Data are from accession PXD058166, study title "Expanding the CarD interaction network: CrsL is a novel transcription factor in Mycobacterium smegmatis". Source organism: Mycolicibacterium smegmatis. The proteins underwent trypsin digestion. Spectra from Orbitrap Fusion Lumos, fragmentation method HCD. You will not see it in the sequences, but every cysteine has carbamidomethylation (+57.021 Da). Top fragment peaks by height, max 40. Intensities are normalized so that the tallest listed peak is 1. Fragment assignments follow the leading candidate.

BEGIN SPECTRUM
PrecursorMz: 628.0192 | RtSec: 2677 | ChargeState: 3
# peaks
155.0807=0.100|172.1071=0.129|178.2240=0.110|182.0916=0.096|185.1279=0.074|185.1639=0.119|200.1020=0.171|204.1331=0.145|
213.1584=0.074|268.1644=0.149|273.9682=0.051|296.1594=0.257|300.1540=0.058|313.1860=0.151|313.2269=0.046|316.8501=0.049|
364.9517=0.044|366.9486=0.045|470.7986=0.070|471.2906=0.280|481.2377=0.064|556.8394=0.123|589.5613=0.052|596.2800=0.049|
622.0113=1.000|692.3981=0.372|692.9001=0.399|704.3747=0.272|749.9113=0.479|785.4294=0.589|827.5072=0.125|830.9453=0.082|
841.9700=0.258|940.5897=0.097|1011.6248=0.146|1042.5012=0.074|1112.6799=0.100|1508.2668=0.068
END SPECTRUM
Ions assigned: 204.1331 is y2 | 471.2906 is y5 | 827.5072 is y8 | 940.5897 is y9 | 470.7986 is y9++ | 1011.6248 is y10 | 1112.6799 is y11 | 556.8394 is y11++ | 692.3981 is y14++ | 749.9113 is y15++ | 785.4294 is y16++ | 841.9700 is y17++ | 200.1020 is b2 | 313.1860 is b3 | 182.0916 is b2-H2O | 296.1594 is b3-NH3 | 481.2377 is b5-H2O | 830.9453 is b17-H2O++ | 172.1071 is a2 | 622.0113 is precursor-H2O+++ | 155.0807 is internal PG | 185.1279 is internal AL | 268.1644 is internal PGI | 300.1540 is internal LAD | 692.9001 is y14++ iso1
ID: QALADGDVTALTRVPGIGK, 99%
Modified residues: none; Molecular formula: C81H140N24O27; Cleavages seen: 10 of 18; Source protein: Holliday junction branch migration complex subunit RuvA (ruvA, A0QWH5); Observed mass: 1881.036 Da; Order not shown by the fragments: Q1-A2, G6-V8, T12-V14, P15-I17, G18-K19